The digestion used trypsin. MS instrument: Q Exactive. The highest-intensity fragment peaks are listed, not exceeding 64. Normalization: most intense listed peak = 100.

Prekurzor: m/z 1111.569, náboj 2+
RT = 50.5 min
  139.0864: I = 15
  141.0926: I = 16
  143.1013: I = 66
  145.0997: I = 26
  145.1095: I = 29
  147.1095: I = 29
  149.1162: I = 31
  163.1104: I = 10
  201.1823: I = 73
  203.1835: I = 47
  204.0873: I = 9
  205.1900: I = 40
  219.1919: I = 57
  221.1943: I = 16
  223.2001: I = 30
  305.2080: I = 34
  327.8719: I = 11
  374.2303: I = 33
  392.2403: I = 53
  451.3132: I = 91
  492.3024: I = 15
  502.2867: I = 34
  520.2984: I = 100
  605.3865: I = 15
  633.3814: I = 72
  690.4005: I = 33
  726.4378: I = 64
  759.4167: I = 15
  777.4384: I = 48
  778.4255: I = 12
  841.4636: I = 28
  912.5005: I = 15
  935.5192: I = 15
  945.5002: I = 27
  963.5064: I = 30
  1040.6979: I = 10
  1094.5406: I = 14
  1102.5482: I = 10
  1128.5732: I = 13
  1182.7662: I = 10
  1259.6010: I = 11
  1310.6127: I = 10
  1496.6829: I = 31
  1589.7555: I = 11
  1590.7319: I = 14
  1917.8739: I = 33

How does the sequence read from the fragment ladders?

The precursor m/z of 1111.569 at charge 2+ translates to a neutral mass of 2221.123 Da.

Start at 19.018 (water plus a proton) and follow the y series from the C-terminus:
y1 451.3132: +432.2954 = K(+304.21)
y3 726.4378: +275.1246 = a gap (could be F + Q, in either order)
y4 841.4636: +115.0258 = D
y5 912.5005: +71.0369 = A
y7 1128.5732: +216.0727 = a gap (could be D + T, or E + S, in either order)
y8 1259.6010: +131.0278 = M
Last y -> MH+ (whole peptide): 962.53 = a gap, left open

b fragments, read from the N-terminus, starting with one proton (1.007):
b1 392.2403: +391.2330 = S with the terminal +304.21
b2 520.2984: +128.0581 = Q
b3 633.3814: +113.0830 = L/I
b4 690.4005: +57.0191 = G
b5 777.4384: +87.0379 = S
b6 963.5064: +186.0680 = W
b7 1094.5406: +131.0342 = M
b9 1310.6127: +216.0721 = a gap (could be D + T, or E + S, in either order)
b? 1496.6829: +186.0702 = a gap (could be W, or A + D, or E + G, in either order)
From the last b ion up to MH+ less water: 707.44 = a gap, left open

Putting the steps together: [+304.2054]-SQLGSWM<216.0721>AD<275.1246>K[+304.2054]. This is not a full sequence. L is written for L/I.

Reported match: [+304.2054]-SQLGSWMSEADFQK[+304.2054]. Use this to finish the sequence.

SE weighs 216.075, for the gap of 216.0721.
FQ weighs 275.127, for the gap of 275.1246.
Total: 2221.130 Da calculated, 2221.123 Da from the precursor.

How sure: confident, 99%
Fragment ions: y1 at 451.3132, y3 at 726.4378, y4 at 841.4636, y5 at 912.5005, y7 at 1128.5732, y8 at 1259.6010, b1 at 392.2403, b2 at 520.2984, b3 at 633.3814, b4 at 690.4005, b5 at 777.4384, b6 at 963.5064, b7 at 1094.5406, b9 at 1310.6127, b11 at 1496.6829, b2-H2O at 502.2867, b5-H2O at 759.4167, b6-H2O at 945.5002, a2 at 492.3024, a3 at 605.3865, a6 at 935.5192, p-H2O^2 at 1102.5482, cleaved tag at 305.2080